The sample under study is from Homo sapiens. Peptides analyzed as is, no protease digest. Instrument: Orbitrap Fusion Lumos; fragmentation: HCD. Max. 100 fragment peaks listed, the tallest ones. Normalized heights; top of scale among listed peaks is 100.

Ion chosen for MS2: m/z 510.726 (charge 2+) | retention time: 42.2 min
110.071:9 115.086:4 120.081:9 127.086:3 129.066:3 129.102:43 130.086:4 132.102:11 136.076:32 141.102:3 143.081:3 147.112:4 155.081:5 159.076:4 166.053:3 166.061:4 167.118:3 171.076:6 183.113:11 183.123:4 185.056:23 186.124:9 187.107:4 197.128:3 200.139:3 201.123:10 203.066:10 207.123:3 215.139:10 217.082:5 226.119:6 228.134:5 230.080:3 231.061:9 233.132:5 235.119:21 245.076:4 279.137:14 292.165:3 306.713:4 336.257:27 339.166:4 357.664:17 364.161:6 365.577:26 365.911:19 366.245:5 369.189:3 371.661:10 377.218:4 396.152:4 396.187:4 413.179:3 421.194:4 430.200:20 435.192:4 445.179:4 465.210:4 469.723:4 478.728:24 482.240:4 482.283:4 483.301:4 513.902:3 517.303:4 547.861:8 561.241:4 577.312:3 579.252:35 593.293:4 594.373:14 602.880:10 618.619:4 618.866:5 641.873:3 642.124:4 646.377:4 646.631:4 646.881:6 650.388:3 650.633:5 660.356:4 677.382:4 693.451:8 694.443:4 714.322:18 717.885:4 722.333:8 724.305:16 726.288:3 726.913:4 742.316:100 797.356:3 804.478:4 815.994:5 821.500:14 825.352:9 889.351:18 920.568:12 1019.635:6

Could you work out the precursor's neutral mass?
Computed: 1019.437 Da. Method: (m/z − 1.00728) × 2.

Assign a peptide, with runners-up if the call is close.
- PHETGGYM(+15.99)L, firm

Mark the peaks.
ion	m/z
y1	132.102
y2	279.137
b2	235.119
b3	364.161
b4	465.210
b6	579.252
b7	742.316
b7²⁺	371.661
b8	889.351
b8²⁺	445.179
y2-CH4SO	215.139
y6-CH4SO	593.293
y7-CH4SO	722.333
b6-H2O	561.241
b7-H2O	724.305
b8-CH4SO	825.352
a2	207.123
a7	714.322
precursor-CH4SO²⁺	478.728
imm H	110.071
imm Y	136.076

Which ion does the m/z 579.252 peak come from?
The ion b6 accounts for m/z 579.252: the first 6 residues (PHETGG), charge 1+.

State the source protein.
Fibronectin (FN1, P02751), residues 157 to 165.

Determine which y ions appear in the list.
y1 and y2.

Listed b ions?
b2, b3, b4, b6, b7 and b8.